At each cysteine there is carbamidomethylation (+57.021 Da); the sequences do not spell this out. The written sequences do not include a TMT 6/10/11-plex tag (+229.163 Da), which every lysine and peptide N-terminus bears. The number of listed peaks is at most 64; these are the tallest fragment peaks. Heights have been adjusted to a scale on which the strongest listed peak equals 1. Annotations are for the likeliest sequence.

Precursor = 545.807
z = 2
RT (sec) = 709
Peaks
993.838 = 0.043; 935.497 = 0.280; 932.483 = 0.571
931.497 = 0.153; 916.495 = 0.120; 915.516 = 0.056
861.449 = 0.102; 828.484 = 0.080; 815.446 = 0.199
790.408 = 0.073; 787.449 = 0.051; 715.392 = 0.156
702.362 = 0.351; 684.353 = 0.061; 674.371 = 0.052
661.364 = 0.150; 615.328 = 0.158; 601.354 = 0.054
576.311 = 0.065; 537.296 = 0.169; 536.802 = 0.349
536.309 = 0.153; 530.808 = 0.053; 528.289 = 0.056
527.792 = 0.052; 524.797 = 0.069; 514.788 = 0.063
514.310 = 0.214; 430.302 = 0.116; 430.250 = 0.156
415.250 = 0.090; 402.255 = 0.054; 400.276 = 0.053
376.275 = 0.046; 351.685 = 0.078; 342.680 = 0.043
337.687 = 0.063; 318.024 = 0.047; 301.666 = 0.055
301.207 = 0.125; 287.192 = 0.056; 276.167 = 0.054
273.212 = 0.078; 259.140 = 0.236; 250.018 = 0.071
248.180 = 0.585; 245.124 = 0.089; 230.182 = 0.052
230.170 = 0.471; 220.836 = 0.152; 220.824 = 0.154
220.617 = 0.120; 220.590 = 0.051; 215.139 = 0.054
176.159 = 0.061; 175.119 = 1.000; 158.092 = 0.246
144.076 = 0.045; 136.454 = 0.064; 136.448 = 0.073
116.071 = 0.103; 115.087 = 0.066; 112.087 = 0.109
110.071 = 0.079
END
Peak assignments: 112.087 immonium R-NH3, 158.092 y_1-NH3, 175.119 y_1, 215.139 LT internal, 230.170 intact tag, 259.140 y_2-NH3, 273.212 a_1, 276.167 y_2, 301.207 b_1, 402.255 a_2, 430.250 b_2, 536.802 precursor-H2O^2, 537.296 precursor-NH3^2, 615.328 b_4, 661.364 y_6, 674.371 a_5, 684.353 b_5-H2O, 702.362 b_5, 787.449 a_6, 790.408 y_7, 815.446 b_6, 916.495 b_7
Proposed peptide: AEANSLTR
Reliability: 0.99
Molecular formula: C42[13C]4H80N13[15N]O16
Share of listed intensity explained: 48%
Observed mass: 1089.599 Da

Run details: The sample originates from Oceanidesulfovibrio marinus. Sample details: run type: fraction series; strain: CS1; material: cells. Peptides were produced with trypsin as the protease. Instrument used: Q Exactive Plus. Fragmentation used: HCD.